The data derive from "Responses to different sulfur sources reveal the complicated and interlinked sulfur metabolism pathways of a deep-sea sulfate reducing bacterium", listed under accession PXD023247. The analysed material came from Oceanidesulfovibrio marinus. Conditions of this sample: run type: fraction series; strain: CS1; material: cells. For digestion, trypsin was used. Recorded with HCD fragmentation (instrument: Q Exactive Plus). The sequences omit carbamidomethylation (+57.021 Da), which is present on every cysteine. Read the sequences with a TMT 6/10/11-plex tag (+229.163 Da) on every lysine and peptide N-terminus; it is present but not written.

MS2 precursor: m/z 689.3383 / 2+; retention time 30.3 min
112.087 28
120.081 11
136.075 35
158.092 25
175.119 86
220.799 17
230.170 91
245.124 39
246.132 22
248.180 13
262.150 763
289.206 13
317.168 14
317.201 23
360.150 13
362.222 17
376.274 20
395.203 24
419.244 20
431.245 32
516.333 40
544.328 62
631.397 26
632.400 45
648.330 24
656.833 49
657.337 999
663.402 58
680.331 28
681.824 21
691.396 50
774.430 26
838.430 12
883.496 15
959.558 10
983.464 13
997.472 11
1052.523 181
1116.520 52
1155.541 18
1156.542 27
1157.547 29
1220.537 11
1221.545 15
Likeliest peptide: SNIFM(ox)YDSR
Match confidence: 99%
Other possibilities: none close
Cleavages seen: 7 of 8; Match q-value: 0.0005; Residues the ladder does not order: Y6-D7
Ion assignments: 657.337: p-CH4SO²⁺ | 262.150: y2 | 1052.523: b7-CH4SO | 230.170: whole tag | 175.119: y1 | 544.328: b3 | 663.402: a4 | 1116.520: b7 | 691.396: b4 | 516.333: a3 | 245.124: y2-NH3 | 136.075: imm. Y | 431.245: b2 | 112.087: imm. R-NH3 | 680.331: p-H2O²⁺ | 774.430: b5-CH4SO | 158.092: y1-NH3 | 317.201: b1 | 360.150: y3-NH3 | 289.206: a1 | 838.430: b5 | 997.472: y8-CH4SO | 120.081: imm. F